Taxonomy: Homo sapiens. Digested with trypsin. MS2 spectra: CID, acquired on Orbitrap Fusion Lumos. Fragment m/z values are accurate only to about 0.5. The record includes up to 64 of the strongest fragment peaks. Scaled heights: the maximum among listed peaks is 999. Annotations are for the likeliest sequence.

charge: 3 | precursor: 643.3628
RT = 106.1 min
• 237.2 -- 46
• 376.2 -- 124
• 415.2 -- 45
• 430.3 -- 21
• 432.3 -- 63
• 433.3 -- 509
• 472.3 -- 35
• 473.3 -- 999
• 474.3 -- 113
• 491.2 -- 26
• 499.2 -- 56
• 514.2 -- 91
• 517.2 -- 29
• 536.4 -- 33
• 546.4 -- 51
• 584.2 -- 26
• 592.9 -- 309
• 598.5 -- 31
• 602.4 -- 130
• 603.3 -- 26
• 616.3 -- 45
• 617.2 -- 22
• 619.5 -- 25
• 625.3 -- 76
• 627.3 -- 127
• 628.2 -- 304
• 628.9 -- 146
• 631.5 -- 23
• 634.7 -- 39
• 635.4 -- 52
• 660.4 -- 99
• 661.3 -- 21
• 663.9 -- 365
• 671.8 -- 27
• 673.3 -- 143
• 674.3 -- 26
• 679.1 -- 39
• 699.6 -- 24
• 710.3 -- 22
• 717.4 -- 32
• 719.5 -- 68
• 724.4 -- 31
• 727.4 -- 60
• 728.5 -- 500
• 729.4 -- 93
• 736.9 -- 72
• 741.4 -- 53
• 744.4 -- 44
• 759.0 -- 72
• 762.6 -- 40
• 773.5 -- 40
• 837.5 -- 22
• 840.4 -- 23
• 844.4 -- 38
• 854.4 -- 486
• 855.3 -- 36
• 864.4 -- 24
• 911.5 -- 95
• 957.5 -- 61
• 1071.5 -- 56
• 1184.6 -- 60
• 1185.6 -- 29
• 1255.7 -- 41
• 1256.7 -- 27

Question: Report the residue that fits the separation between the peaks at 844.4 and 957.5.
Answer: The two peaks differ by 113.1; this matches leucine or isoleucine (L/I), residue mass 113.1.

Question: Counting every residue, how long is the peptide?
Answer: Residues: 16.

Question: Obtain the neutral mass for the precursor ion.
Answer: (m/z − 1.00728) × 3 = 1927.067 Da.

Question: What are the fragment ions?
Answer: 473.3: y2+, 728.5: b14++, 663.9: b13++, 592.9: b11++, 628.2: b12++, 673.3: y4+, 602.4: y3+, 376.2: y1+, 474.3: y2+ iso1, 957.5: b9+, 1184.6: b11+, 727.4: y5-NH3+, 1071.5: b10+, 499.2: b5-H2O+, 237.2: y2++, 616.3: b6+, 744.4: y5+, 1255.7: b12+, 844.4: b8+, 536.4: b10++, 517.2: b5+, 1185.6: b11+ iso1, 1256.7: b12+ iso1, 674.3: y4+ iso1, 603.3: y3+ iso1, 617.2: b6+ iso1

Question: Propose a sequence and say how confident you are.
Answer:
- M[Oxidation]IAGQVLDINLAAEPK[TMT6plex]: confident, 99%

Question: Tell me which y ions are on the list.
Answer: y1, y2, y3, y4 and y5.